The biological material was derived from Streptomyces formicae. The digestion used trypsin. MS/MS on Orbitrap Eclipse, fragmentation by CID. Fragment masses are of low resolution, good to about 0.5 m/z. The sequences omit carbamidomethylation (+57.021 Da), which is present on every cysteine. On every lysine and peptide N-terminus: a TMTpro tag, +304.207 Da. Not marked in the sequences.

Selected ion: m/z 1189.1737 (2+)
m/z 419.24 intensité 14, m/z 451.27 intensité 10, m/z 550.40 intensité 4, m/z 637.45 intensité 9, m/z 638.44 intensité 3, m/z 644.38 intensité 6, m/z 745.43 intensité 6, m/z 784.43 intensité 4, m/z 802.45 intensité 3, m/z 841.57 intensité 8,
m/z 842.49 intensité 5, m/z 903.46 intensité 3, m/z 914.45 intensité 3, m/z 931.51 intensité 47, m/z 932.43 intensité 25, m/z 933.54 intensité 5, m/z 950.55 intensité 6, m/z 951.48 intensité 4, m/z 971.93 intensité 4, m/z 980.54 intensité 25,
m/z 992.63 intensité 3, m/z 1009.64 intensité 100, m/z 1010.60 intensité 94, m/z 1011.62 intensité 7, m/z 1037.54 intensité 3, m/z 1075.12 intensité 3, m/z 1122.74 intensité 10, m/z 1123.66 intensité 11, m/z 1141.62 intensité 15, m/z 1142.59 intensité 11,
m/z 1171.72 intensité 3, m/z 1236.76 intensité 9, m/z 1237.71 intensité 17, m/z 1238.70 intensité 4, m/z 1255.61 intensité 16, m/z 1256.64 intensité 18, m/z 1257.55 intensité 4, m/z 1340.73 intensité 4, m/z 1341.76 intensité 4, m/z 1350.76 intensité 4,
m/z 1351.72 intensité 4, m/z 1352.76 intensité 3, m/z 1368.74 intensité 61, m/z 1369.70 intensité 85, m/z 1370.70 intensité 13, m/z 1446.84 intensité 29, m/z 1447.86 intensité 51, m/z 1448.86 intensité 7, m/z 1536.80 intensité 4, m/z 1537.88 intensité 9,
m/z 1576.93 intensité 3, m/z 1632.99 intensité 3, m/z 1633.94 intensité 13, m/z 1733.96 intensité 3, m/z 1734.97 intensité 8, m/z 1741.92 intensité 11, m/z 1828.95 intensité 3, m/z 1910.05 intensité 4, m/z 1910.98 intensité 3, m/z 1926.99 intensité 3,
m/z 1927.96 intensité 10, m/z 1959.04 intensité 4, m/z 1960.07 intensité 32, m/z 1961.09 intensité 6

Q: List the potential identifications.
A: NPQTGEPINIPAGFSVK (confidence 0.99)

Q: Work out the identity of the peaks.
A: y1 (451.27), y2 (550.40), y3 (637.45), y5 (841.57), y7 (1009.64), y8 (1122.74), y9 (1236.76), y11 (1446.84), y13 (1632.99), y14 (1733.96), y16 (1959.04), y16^2 (980.54), b1 (419.24), b3 (644.38), b4 (745.43), b5 (802.45), b6 (931.51), b8 (1141.62), b9 (1255.61), b10 (1368.74), b12 (1536.80), b16 (1926.99), y7-NH3 (992.63), b6-NH3 (914.45), b8-H2O (1123.66), b9-H2O (1237.71), b10-H2O (1350.76), b11-H2O (1447.86), b13-NH3 (1576.93), b16-NH3 (1910.05), a6 (903.46), a10 (1340.73), y3 isotope (638.44), y5 isotope (842.49), b6 isotope (932.43), b8 isotope (1142.59), b16-NH3 isotope (1910.98)

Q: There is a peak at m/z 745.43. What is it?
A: m/z 745.43 is labelled b4, which refers to the first 4 residues (NPQT), charge 1+.

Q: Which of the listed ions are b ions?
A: b1, b3, b4, b5, b6, b8, b9, b10, b12 and b16.

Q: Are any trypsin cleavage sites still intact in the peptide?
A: Missed sites: 0.

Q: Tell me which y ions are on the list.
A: y1, y2, y3, y5, y7, y8, y9, y11, y13, y14 and y16.